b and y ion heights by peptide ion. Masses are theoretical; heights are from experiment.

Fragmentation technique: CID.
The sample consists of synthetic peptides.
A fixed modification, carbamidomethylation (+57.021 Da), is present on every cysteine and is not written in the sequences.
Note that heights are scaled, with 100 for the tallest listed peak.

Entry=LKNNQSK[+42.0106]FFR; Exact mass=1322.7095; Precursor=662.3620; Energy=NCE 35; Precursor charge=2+
242.186 11 b(2)
299.669 1 b(5)²⁺
322.187 10 y(2)
343.185 2 b(6)²⁺
356.229 6 b(3)
469.256 20 y(3)
470.272 6 b(4)
484.751 2 y(7)²⁺
541.773 2 y(8)²⁺
575.306 1 b(9)²⁺
598.331 8 b(5)
605.820 41 y(9)²⁺
639.361 13 y(4)
685.363 1 b(6)
726.393 35 y(5)
854.452 18 y(6)
855.468 11 b(7)
968.495 31 y(7)
1002.537 5 b(8)
1082.538 100 y(8)
1149.605 8 b(9)

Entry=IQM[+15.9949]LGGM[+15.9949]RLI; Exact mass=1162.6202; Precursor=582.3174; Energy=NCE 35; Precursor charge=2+
242.150 5 b(2)
245.186 3 y(2)
389.185 15 b(3)
401.287 7 y(3)
460.228 35 b(8)²⁺
461.746 18 y(8)²⁺
502.269 87 b(4)
516.770 100 b(9)²⁺
525.775 3 y(9)²⁺
548.323 5 y(4)
559.291 23 b(5)
605.344 16 y(5)
616.312 3 b(6)
662.365 57 y(6)
763.348 4 b(7)
775.449 32 y(7)
919.449 8 b(8)
922.485 7 y(8)
1032.533 2 b(9)

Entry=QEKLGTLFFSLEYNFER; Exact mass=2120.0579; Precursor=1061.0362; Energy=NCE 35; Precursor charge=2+
451.230 5 y(3)
565.273 14 y(4)
697.372 5 b(12)²⁺
728.336 57 y(5)
732.862 5 y(11)²⁺
770.441 10 b(7)
835.925 10 b(14)²⁺
857.379 38 y(6)
868.438 10 y(14)²⁺
909.459 5 b(15)²⁺
917.509 14 b(8)
932.486 95 y(15)²⁺
970.463 48 y(7)
973.980 19 b(16)²⁺
997.007 43 y(16)²⁺
1057.495 5 y(8)
1204.563 76 y(9)
1264.694 5 b(11)
1351.632 100 y(10)
1393.736 10 b(12)
1464.716 38 y(11)
1565.763 19 y(12)
1622.785 62 y(13)
1735.869 33 y(14)
1946.953 10 b(16)

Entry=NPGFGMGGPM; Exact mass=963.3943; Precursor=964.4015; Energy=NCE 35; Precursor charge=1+
304.133 1 y(3)
361.154 4 y(4)
416.193 1 b(4)
473.214 3 b(5)
492.194 3 y(5)
549.216 17 y(6)
604.255 14 b(6)
661.276 9 b(7)
696.284 15 y(7)
718.298 37 b(8)
753.306 42 y(8)
815.350 6 b(9)
850.359 100 y(9)

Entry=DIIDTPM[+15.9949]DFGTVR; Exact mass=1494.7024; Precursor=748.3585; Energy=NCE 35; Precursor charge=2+
229.118 6 b(2)
274.187 3 y(2)
342.202 8 b(3)
375.235 3 y(3)
432.257 16 y(4)
457.229 8 b(4)
469.724 7 y(8)²⁺
520.247 7 y(9)²⁺
558.277 39 b(5)
577.761 2 y(10)²⁺
579.325 8 y(5)
634.303 63 y(11)²⁺
655.330 1 b(6)
690.845 2 y(12)²⁺
694.352 9 y(6)
802.365 4 b(7)
841.387 3 y(7)
917.392 4 b(8)
938.440 100 y(8)
1039.488 28 y(9)
1064.460 11 b(9)
1121.482 2 b(10)
1154.515 50 y(10)
1222.530 2 b(11)
1267.599 6 y(11)
1321.598 5 b(12)